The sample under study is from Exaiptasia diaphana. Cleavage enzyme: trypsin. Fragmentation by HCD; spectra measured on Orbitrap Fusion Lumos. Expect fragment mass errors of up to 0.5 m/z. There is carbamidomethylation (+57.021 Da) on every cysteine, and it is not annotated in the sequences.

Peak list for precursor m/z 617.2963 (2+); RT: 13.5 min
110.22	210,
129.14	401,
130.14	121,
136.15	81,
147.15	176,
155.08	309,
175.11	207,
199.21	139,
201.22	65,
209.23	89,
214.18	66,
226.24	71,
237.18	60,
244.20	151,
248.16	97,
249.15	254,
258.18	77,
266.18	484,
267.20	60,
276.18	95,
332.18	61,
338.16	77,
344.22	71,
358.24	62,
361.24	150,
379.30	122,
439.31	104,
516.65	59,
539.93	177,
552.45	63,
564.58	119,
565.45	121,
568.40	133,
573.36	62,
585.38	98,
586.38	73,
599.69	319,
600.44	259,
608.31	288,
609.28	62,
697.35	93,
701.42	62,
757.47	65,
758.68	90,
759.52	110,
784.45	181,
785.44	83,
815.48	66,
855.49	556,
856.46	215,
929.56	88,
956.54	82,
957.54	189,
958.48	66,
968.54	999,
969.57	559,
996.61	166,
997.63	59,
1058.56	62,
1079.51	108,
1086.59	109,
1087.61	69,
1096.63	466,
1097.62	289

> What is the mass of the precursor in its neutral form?
The value is 1232.578 Da, the product of (m/z − 1.00728) and 2.

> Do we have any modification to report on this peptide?
No reportable modification.

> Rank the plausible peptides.
HQIASEETYR (0.99)

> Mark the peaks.
imm(Y) (136.15) | y1+ (175.11) | b2-H2O+ (248.16) | b2-NH3+ (249.15) | b2+ (266.18) | y2+ (338.16) | b3-H2O+ (361.24) | b3+ (379.30) | y3+ (439.31) | y4+ (568.40) | prec-H2O++ (608.31) | y5+ (697.35) | y6+ (784.45) | y6+ iso1 (785.44) | y7+ (855.49) | y7+ iso1 (856.46) | y8+ (968.54) | y8+ iso1 (969.57) | y9+ (1096.63) | y9+ iso1 (1097.62)

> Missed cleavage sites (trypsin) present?
No.

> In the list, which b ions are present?
b2 and b3.